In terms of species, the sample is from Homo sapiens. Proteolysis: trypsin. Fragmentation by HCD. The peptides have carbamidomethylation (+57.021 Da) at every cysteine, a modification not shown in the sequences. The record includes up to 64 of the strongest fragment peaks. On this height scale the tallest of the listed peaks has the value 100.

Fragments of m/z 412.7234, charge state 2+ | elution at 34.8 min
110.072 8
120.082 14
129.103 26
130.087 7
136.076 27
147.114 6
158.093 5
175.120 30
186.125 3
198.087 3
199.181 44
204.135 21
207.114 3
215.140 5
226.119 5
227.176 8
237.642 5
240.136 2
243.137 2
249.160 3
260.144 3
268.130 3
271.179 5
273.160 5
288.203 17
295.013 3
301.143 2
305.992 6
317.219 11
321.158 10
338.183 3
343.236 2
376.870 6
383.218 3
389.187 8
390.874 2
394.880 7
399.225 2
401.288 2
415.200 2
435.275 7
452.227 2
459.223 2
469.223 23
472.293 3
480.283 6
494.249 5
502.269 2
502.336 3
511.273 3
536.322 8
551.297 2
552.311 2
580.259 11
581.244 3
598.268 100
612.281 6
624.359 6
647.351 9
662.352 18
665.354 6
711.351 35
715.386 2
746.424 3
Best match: IIEMYR (very likely) or LLEMYR (long shot)
I/L variants: identical fragment masses.
Mods: none | Elemental formula: C37H61N9O10S | Calculated mass: 823.4262 Da | Precursor mass error: +7.3 ppm | Explained intensity: 51% | Observed mass: 823.432 Da | Stretches of unproven order: none
Peak annotations for the leading candidate:
ion	m/z
y(4)	598.268
a(2)	199.181
y(5)	711.351
y(1)	175.120
Y immonium	136.076
y(3)	469.223
y(4)-H2O	580.259
y(2)-NH3	321.158
b(2)	227.176
y(1)-NH3	158.093
internal IE-CO	215.140
y(4)-NH3	581.244
y(2)	338.183
internal IE	243.137